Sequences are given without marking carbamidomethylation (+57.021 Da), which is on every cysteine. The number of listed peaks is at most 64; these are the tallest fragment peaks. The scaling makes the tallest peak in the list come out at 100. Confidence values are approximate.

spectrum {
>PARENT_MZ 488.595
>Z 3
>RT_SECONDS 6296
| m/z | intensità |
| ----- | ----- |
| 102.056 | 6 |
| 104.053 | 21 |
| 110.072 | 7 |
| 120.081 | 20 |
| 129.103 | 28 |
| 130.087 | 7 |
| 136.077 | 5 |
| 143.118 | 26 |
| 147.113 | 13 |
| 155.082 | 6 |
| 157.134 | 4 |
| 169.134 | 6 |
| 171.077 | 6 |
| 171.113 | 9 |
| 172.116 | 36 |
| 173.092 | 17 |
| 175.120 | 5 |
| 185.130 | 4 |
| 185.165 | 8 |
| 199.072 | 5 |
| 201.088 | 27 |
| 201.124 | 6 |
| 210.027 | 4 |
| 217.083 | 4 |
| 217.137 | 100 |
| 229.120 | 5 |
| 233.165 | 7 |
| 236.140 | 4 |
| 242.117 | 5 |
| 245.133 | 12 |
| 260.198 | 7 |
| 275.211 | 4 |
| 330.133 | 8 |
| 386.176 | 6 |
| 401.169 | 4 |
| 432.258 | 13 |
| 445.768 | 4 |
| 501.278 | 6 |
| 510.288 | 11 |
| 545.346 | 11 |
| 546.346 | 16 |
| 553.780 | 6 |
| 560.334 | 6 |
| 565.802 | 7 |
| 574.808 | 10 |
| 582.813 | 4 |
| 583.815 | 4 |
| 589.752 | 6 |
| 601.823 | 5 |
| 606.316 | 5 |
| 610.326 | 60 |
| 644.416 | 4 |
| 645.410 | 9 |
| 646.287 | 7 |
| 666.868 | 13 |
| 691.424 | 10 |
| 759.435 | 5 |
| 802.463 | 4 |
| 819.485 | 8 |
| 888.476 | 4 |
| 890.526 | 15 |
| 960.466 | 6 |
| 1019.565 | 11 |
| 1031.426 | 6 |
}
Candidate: MIAEEAQQRFKL
ID confidence: 0.99
Mods: none | Matched intensity: 58% | Backbone bonds with an ion: 8 of 11 | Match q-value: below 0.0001 | Species: Mus musculus | Order not fixed by the main ion series: Q8-F10, K11-L12
Ion assignments: 102.056 = imm(E), 104.053 = imm(M), 120.081 = imm(F), 157.134 = internal-IA-CO, 173.092 = internal-AE-CO, 185.130 = internal-IA, 201.088 = internal-AE, 217.137 = a2, 245.133 = b2, 260.198 = y2, 330.133 = internal-AEE, 401.169 = internal-AEEA, 445.768 = y7++, 501.278 = y8-H2O++, 510.288 = y8++, 546.346 = y4-NH3, 560.334 = internal-QRFK, 565.802 = y9-H2O++, 574.808 = y9++, 610.326 = y10++, 666.868 = y11++, 691.424 = y5, 802.463 = y6-NH3, 819.485 = y6, 890.526 = y7, 1019.565 = y8

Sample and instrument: The specimen is from Mus musculus. Recorded for this sample: material: primary hepatocytes; genotype: liver-specific Cluh knockout. Protein cleavage by trypsin. Precursors were fragmented using HCD; instrument: Q Exactive.